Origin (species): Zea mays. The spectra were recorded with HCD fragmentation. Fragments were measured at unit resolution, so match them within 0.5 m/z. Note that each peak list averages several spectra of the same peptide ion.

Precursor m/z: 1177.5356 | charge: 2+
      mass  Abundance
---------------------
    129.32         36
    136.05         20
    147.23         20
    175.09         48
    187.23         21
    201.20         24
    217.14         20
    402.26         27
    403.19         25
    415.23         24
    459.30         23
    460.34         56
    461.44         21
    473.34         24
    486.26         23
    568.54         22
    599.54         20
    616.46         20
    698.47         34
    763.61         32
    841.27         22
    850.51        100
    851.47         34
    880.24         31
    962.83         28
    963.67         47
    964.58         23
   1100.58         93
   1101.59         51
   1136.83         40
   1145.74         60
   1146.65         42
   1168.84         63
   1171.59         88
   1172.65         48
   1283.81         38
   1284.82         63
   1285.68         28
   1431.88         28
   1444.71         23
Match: ESTDVEDM[+15.9949]FLAHISGMDTLAR
Match probability: 0.99
Formula: C98H156N26O37S2; Calculated monoisotopic mass: 2353.0566 Da; Matched intensity: 58%; Order not fixed by the main ion series: E1-S2, T3-M8, G15-D17, T18-A20
Annotated peaks: {"175.09": "y1", "460.34": "y4", "763.61": "y7", "850.51": "y8", "963.67": "y9", "1100.58": "y10", "1171.59": "y11", "1284.82": "y12", "1431.88": "y13", "217.14": "b2", "415.23": "b4-H2O", "1168.84": "parent-H2O 2+", "461.44": "y4 M+1", "851.47": "y8 M+1", "964.58": "y9 M+1", "1101.59": "y10 M+1", "1172.65": "y11 M+1", "1285.68": "y12 M+1"}